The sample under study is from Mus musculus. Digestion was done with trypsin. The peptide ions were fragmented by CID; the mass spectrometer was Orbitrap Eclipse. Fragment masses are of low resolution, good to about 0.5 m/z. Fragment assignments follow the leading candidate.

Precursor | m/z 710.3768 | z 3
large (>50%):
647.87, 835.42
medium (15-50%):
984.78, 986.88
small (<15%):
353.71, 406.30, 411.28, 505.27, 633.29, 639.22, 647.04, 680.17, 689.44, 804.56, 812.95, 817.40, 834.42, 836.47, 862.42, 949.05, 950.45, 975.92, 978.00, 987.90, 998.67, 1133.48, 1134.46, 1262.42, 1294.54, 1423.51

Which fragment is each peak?
y3++ 353.71; b2 505.27; b3 633.29; y8++ 647.87; b5 835.42; b5 iso1 836.47; y12++ 862.42; y5 950.45; b12++ 978.00; y8 1294.54; b10 1423.51

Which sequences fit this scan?
(tmtpro)-TVQSDPSC(cam)EDVK(tmtpro)R [99%]

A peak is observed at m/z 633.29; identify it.
m/z 633.29 is labelled b3, which refers to the first 3 residues (TVQ), charge 1+.

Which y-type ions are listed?
y3, y5, y8 and y12.

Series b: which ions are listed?
b2, b3, b5, b10 and b12.

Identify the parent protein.
Isoform 2 of ADP-ribosylation factor-like protein 6 (Arl6, O88848-2), residues 181 to 193.